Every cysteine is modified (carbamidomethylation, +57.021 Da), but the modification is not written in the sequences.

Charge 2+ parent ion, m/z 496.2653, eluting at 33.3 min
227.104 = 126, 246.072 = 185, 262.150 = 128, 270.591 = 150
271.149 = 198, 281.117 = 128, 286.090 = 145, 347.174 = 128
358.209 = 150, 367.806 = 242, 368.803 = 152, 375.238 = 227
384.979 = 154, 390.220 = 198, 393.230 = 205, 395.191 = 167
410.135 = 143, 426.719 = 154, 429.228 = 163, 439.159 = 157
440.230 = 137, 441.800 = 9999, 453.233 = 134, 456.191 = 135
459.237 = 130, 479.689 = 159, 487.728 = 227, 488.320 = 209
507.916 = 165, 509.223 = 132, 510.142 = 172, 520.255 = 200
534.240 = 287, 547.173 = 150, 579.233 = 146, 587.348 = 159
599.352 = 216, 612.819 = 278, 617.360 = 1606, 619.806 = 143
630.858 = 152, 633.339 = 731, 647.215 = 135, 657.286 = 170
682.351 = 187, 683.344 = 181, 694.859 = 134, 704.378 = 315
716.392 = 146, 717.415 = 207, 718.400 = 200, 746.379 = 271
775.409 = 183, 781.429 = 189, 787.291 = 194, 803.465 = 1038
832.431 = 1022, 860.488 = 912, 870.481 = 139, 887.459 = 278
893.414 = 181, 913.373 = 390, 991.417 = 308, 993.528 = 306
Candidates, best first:
  MGSVELLSR (confidence 0.99)
Formula: C41H74N12O14S | Theoretical neutral mass: 990.5168 Da | Precursor error: -0.8 ppm | Share of listed intensity explained: 18% | Bond coverage: 6 of 8 | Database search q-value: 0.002 | From protein: RNA polymerase sigma factor RpoD (rpoD, P52324) | Position in protein: 122-130 | Order not fixed by the main ion series: S3-V4, S8-R9
Explained peaks: 617.360 y_5 | 803.465 y_7 | 860.488 y_8 | 375.238 y_3 | 599.352 y_5-H2O | 488.320 y_4 | 393.230 y_7-H2O++ | 358.209 y_3-NH3 | 262.150 y_2

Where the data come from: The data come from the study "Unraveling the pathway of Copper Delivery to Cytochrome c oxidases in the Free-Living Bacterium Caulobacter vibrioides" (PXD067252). The sample analysed here came from Caulobacter vibrioides NA1000. Recorded for this sample: strain: NA1000; material: whole cells. Proteolytic enzyme: trypsin. Instrument = timsTOF Pro.